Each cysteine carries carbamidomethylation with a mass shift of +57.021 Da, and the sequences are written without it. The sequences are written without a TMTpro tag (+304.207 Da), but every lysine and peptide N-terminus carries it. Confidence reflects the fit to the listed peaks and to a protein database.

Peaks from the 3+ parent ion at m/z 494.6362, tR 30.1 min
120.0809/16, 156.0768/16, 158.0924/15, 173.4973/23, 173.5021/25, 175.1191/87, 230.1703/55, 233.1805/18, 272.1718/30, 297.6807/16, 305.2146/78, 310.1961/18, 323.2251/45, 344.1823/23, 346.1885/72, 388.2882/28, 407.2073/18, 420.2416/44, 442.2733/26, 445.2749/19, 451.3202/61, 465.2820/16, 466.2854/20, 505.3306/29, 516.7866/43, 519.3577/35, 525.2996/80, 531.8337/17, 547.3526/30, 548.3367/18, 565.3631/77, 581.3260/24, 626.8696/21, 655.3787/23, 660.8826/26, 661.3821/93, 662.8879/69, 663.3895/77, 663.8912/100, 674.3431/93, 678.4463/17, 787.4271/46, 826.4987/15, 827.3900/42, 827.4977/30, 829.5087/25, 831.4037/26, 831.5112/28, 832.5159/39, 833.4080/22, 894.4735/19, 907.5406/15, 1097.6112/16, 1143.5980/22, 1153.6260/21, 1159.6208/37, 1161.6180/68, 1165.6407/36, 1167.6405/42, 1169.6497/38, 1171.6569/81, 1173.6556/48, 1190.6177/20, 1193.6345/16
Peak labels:
305.21,intact tag
346.19,b3++
420.24,b1+
451.32,y1+
531.83,y6++
547.35,y2-H2O+
565.36,y2+
674.34,b3-NH3+
678.45,y3+
787.43,b4-NH3+
Candidate sequences:
#1 DRDLINK	secure
Mods: only the fixed ones
Calculated monoisotopic mass: 1480.8859 Da
Precursor error: +0.6 ppm
Matched intensity: 22%
Bond coverage: 5 of 6
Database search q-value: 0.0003
Neutral mass: 1480.887 Da

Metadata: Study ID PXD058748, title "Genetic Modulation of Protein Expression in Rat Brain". The sample was obtained from Rattus norvegicus. Experimental condition: material: whole brain. Peptides were generated by digestion with trypsin. Instrument: Orbitrap Fusion (fragmentation by HCD).